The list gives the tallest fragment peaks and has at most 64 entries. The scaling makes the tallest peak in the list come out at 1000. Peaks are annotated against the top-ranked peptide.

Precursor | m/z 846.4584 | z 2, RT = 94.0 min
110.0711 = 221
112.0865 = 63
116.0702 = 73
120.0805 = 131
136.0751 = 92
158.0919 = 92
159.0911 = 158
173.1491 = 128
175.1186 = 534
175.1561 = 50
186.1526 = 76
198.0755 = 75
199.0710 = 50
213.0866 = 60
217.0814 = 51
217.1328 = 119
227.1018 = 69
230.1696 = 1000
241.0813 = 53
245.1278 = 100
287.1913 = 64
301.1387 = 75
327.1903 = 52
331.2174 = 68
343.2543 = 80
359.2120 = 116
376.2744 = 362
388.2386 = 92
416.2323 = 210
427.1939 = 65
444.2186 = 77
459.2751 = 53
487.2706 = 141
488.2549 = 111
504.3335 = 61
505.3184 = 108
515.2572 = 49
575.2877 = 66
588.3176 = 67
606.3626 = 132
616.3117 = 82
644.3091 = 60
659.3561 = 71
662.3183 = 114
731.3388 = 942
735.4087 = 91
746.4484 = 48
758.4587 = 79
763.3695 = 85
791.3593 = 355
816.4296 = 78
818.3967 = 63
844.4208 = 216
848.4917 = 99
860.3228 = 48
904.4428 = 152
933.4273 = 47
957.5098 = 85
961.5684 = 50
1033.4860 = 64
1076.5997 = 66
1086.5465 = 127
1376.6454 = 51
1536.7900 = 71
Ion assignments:
mz,ion
230.17,tag ion
731.34,b5
376.27,y1
844.42,b6
416.23,b2
487.27,b3
606.36,y3
1086.55,b8
505.32,y2
848.49,y5
388.24,a2
735.41,y4
957.51,b7
616.31,b4
816.43,a6
588.32,a4
1076.60,y7
287.19,b1
459.28,a3
961.57,y6
Putative peptide: [TMT6plex]-GEAEDILETEK[TMT6plex]
How sure: secure
Other candidates: none close
Mods: a TMT 6/10/11-plex tag on the N-terminus and a TMT 6/10/11-plex tag on K11 | Molecular formula: C67[13C]8H124N14[15N]2O27 | Calculated monoisotopic mass: 1690.9031 Da | Error: -0.5 ppm | Source protein: Plasminogen receptor (KT) (PLGRKT, Q9HBL7) | Protein positions: 108-118 | Protein's organism: Homo sapiens | Residues whose order the peaks leave open: none
Probably co-isolated: [TMT6plex]-EESSELEQPFAQDTSSVGPDR (3+, m/z 846.40): y1 175.12, y4 444.22, b2 488.25, b3 575.29, b4 662.32, b5 791.36, y8 818.40, b6 904.44, y9 933.43, b7 1033.49, y13 1376.65

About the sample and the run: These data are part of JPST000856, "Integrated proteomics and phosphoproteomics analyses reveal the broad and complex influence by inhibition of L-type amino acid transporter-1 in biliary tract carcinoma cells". The sample analysed here came from Homo sapiens. Conditions of this sample: strain: HuCCT1; material: biliary tract cancer cells; extract: whole proteome. The peptides result from digestion with trypsin. MS/MS acquired on Q Exactive.